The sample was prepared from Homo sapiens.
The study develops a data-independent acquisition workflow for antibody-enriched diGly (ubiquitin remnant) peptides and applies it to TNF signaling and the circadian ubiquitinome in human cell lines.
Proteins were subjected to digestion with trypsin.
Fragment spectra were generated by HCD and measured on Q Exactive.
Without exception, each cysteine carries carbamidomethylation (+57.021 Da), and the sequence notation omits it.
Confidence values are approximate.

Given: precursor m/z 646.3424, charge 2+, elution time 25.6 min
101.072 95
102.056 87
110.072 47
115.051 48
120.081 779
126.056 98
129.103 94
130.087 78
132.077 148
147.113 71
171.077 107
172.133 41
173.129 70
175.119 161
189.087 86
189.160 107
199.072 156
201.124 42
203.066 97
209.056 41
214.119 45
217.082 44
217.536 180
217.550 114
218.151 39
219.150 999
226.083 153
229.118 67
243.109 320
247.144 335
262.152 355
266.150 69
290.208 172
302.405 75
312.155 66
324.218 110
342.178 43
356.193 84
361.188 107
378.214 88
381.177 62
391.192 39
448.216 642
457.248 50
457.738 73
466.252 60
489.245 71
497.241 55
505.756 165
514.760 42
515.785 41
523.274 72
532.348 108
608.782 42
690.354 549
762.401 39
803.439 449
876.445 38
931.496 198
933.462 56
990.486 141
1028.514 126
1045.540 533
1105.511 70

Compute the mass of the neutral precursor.
It comes to 1290.670 Da, via (m/z − 1.00728) × 2.

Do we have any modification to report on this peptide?
Yes, record a diglycine remnant of ubiquitin on K6.

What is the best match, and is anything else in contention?
FVNQLK[GG]GESR (confident)

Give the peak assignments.
175.119: y1
262.152: y2
391.192: y3
448.216: y4
690.354: y5
803.439: y6
931.496: y7
466.252: y7²⁺
1045.540: y8
523.274: y8²⁺
247.144: b2
361.188: b3
489.245: b4
457.248: y7-H2O²⁺
457.738: y7-NH3²⁺
1028.514: y8-NH3
514.760: y8-NH3²⁺
219.150: a2
189.087: internal ES-CO
199.072: internal ES-H2O
214.119: internal VN
217.082: internal ES
243.109: internal NQ
342.178: internal VNQ
356.193: internal NQL
101.072: immonium Q
102.056: immonium E
120.081: immonium F